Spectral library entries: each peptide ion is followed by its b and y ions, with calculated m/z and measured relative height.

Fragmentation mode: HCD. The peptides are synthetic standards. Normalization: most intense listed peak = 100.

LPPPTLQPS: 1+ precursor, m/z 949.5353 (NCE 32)
106.050[2] "y1"
203.103[5] "y2"
211.144[25] "b2"
308.197[12] "b3"
331.161[2] "y3"
405.250[2] "b4"
506.297[23] "b5"
619.381[14] "b6"
642.346[7] "y6"
739.398[100] "y7"
747.440[36] "b7"
836.451[62] "y8"

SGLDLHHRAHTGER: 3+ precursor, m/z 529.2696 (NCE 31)
145.061[9] "b2"
175.119[15] "y1"
258.145[10] "b3"
300.148[2] "y5 2+"
335.667[1] "y6 2+"
361.183[3] "y3"
373.172[24] "b4"
413.718[26] "y7 2+"
458.741[10] "b8 2+"
462.231[11] "y4"
482.247[100] "y8 2+"
486.256[5] "b5"
494.260[8] "b9 2+"
550.776[91] "y9 2+"
562.789[6] "b10 2+"
599.290[8] "y5"
607.318[57] "y10 2+"
613.313[1] "b11 2+"
623.315[11] "b6"
664.832[93] "y11 2+"
670.327[9] "y6"
706.345[8] "b13 2+"
721.374[21] "y12 2+"
749.885[12] "y13 2+"
760.374[3] "b7"

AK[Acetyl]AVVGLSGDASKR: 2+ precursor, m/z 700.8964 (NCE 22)
242.150[38] "b2"
313.187[50] "b3"
341.218[3] "b7 2+"
412.255[51] "b4"
461.283[14] "y4"
511.324[36] "b5"
544.807[6] "y11 2+"
580.325[34] "y12 2+"
633.331[18] "y6"
665.378[3] "y13 2+"
681.429[21] "b7"
720.363[42] "y7"
768.461[9] "b8"
833.448[18] "y8"
890.469[100] "y9"
989.537[86] "y10"
1088.606[32] "y11"
1159.643[50] "y12"

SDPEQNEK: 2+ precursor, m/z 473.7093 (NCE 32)
147.113[6] "y1"
203.066[17] "b2"
276.155[2] "y2"
372.680[100] "y6 2+"
390.198[6] "y3"
518.257[12] "y4"
647.299[24] "y5"
744.352[41] "y6"

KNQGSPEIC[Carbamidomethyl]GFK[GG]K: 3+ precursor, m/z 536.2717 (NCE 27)
147.113[5] "y1"
243.145[2] "b2"
268.663[2] "y3 2+"
297.174[2] "y4 2+"
306.659[4] "b6 2+"
371.180[8] "b7 2+"
377.189[29] "y5 2+"
389.251[10] "y2"
427.722[5] "b8 2+"
428.225[4] "b4"
433.731[12] "y6 2+"
498.253[11] "y7 2+"
507.737[2] "b9 2+"
515.257[32] "b5"
536.319[18] "y3"
546.779[16] "y8 2+"
590.295[2] "y9 2+"
593.341[68] "y4"
612.310[2] "b6"
682.835[2] "y11 2+"
730.851[2] "b12 2+"
739.856[1] "y12 2+"
741.353[100] "b7"
753.371[91] "y5"
854.437[33] "b8"
866.455[21] "y6"
995.498[3] "y7"
1014.467[1] "b9"
1092.551[2] "y8"
1236.604[1] "y10"

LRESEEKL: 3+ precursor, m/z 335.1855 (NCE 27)
132.102[40] "y1"
260.197[100] "y2"
270.192[99] "b2"
389.239[43] "y3"
399.235[56] "b3"
436.727[71] "b7 2+"
445.733[65] "y7 2+"
486.267[82] "b4"
744.352[22] "b6"

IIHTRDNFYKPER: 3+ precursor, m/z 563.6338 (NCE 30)
175.119[9] "y1"
227.175[5] "b2"
265.158[1] "y4 2+"
346.690[2] "y5 2+"
364.234[4] "b3"
368.709[1] "b6 2+"
401.214[18] "y3"
425.730[2] "b7 2+"
477.246[4] "y7 2+"
499.264[6] "b8 2+"
529.309[9] "y4"
580.796[2] "b9 2+"
612.810[4] "y9 2+"
663.333[25] "y10 2+"
692.373[7] "y5"
693.370[3] "b11 2+"
731.863[100] "y11 2+"
736.410[3] "b6"
757.891[1] "b12 2+"
788.405[14] "y12 2+"
850.453[2] "b7"
953.484[1] "y7"
997.521[3] "b8"
1068.511[1] "y8"
1160.585[2] "b9"

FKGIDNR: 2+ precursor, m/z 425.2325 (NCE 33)
175.119[17] "y1"
259.140[2] "y4 2+"
276.171[5] "b2"
289.162[47] "y2"
333.192[2] "b3"
351.698[14] "y6 2+"
404.189[5] "y3"
517.273[5] "y4"
561.303[1] "b5"
574.294[100] "y5"
702.389[9] "y6"

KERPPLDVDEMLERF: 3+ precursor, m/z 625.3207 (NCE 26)
166.086[75] "y1"
418.735[100] "b7 2+"
451.230[50] "y3"
468.269[50] "b8 2+"
525.783[100] "b9 2+"
564.314[100] "y4"
590.304[75] "b10 2+"
655.824[50] "b11 2+"
695.354[75] "y5"
824.397[75] "y6"
836.462[25] "b7"
873.430[75] "y14 2+"
939.424[100] "y7"